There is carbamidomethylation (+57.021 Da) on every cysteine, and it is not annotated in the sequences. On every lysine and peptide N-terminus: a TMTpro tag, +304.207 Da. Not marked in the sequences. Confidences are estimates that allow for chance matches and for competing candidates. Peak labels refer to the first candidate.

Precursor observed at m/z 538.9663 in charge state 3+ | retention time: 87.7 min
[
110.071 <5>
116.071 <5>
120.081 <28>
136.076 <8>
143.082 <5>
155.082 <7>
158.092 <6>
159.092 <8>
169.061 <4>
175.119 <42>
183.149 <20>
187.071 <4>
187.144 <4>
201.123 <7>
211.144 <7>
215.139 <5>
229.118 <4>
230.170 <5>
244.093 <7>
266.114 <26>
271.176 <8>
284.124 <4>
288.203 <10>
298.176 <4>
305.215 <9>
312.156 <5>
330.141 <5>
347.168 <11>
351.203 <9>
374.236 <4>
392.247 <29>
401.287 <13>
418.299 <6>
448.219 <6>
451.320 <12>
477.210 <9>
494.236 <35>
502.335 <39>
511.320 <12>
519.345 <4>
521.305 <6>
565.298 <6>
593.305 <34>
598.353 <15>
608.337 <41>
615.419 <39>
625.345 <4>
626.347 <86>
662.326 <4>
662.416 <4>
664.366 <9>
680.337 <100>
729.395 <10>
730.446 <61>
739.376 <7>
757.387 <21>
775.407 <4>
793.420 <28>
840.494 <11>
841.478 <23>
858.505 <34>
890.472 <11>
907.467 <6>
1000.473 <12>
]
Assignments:
626.347 → b3
730.446 → y6
175.119 → y1
608.337 → b3-H2O
502.335 → y4
615.419 → y5
858.505 → y7
392.247 → b1
120.081 → immonium F
841.478 → y7-NH3
757.387 → b4
598.353 → a3
401.287 → y3
1000.473 → b6
511.320 → a2
840.494 → y7-H2O
729.395 → a4
288.203 → y2
305.215 → tag ion
271.176 → y2-NH3
739.376 → b4-H2O
244.093 → int(QD)
201.123 → int(DL-CO)
521.305 → b2-H2O
158.092 → y1-NH3
215.139 → int(LT)
187.144 → int(LT-CO)
229.118 → int(DL)
Call: SFSMQDLTLIR
Reliability: 0.99
Theoretical neutral mass: 1613.8772 Da
Share of listed intensity explained: 58%
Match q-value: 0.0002
Measured neutral mass: 1613.877 Da
Residues whose order the peaks leave open: F2-S3

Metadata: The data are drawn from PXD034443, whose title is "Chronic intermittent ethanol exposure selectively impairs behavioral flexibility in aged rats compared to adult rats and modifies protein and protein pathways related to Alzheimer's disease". Source species: Rattus norvegicus. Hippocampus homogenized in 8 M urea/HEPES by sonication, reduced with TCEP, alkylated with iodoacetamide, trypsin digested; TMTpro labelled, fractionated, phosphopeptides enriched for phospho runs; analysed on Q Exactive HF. The proteins had been digested by trypsin. The experiment used Q Exactive HF as its mass spectrometer.